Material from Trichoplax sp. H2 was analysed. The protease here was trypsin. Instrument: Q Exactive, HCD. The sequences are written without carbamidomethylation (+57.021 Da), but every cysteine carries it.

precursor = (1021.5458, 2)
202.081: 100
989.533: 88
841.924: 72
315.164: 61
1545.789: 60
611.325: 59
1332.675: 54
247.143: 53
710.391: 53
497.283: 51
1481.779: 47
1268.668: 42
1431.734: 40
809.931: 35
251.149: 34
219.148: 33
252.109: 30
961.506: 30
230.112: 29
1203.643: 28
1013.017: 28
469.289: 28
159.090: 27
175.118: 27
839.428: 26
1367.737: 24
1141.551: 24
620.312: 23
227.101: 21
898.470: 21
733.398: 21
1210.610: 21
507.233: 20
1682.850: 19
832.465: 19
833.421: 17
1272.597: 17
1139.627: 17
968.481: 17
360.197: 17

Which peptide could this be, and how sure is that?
{"FVIHNVEELEVLLM[+15.9949]ANR": "99%"}

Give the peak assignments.
175.12 (y(1)); 219.15 (a(2)); 247.14 (b(2)); 251.15 (int. IH); 252.11 (int. HN); 360.20 (y(3)); 469.29 (a(4)); 497.28 (b(4)); 507.23 (y(4)); 611.33 (b(5)); 620.31 (y(5)); 710.39 (b(6)); 733.40 (y(6)); 809.93 (y(14)-CH4SO^2+); 832.47 (y(7)); 833.42 (b(14)-NH3^2+); 839.43 (b(7)); 841.92 (y(14)^2+); 898.47 (y(15)^2+); 961.51 (y(8)); 968.48 (b(8)); 989.53 (precursor-CH4SO^2+); 1013.02 (precursor-NH3^2+); 1139.63 (y(10)-CH4SO); 1203.64 (y(10)); 1210.61 (b(10)); 1268.67 (y(11)-CH4SO); 1332.68 (y(11)); 1367.74 (y(12)-CH4SO); 1431.73 (y(12)); 1481.78 (y(13)-CH4SO); 1545.79 (y(13)); 1682.85 (b(14))

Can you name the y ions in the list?
y1, y3, y4, y5, y6, y7, y8, y10, y11, y12, y13, y14 and y15.

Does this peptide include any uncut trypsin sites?
Zero missed sites.